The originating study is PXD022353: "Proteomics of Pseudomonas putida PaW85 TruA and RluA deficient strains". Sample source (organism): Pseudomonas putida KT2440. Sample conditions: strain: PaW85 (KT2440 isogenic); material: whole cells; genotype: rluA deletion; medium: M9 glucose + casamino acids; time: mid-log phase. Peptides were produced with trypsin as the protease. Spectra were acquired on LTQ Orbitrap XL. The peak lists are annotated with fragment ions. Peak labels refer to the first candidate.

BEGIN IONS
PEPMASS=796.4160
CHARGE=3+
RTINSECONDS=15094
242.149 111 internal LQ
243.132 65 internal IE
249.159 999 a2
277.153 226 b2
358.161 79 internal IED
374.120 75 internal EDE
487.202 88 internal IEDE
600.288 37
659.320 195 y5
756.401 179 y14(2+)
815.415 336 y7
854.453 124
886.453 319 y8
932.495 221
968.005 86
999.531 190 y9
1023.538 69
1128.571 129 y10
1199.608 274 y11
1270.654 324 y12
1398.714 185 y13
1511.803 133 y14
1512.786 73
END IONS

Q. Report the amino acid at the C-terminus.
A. Arginine (R)

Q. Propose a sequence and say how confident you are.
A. YIEDELILQAAELAGVHEFAR [good]

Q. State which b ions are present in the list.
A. b2.